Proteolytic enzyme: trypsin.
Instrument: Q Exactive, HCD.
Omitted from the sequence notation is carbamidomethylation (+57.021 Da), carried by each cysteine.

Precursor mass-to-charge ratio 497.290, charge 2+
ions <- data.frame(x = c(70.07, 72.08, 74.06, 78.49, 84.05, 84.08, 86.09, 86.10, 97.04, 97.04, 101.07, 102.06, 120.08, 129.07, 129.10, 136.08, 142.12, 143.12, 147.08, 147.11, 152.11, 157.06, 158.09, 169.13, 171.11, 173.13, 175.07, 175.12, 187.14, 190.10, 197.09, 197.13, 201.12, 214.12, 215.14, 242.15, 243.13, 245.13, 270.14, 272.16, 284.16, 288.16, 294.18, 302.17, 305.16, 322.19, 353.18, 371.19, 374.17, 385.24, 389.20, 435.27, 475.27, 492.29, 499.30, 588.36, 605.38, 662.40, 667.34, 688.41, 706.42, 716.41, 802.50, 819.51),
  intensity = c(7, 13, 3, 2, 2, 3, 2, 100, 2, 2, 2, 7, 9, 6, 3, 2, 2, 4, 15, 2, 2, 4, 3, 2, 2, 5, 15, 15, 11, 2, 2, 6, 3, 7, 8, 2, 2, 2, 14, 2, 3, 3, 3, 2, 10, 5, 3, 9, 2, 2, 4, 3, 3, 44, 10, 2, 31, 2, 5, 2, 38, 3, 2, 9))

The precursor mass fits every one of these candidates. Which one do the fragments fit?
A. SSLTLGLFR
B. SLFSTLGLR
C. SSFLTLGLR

Chosen: A (SSLTLGLFR).

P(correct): 99%
Annotation:
- 74.06: immonium T
- 86.10: immonium L/I
- 120.08: immonium F
- 143.12: int LG-28
- 147.08: a2
- 157.06: b2-18
- 158.09: y1-17
- 171.11: int LG
- 173.13: int SL-28
- 175.07: b2
- 175.12: y1
- 187.14: int LT-28
- 197.13: int LT-18
- 201.12: int SL
- 215.14: int LT
- 270.14: b3-18
- 272.16: int TLG
- 284.16: int SLT-18
- 288.16: b3
- 302.17: int SLT
- 305.16: y2-17
- 322.19: y2
- 371.19: b4-18
- 385.24: int LTLG
- 389.20: b4
- 435.27: y3
- 475.27: y4-17
- 492.29: y4
- 588.36: y5-17
- 605.38: y5
- 688.41: y6-18
- 706.42: y6
- 819.51: y7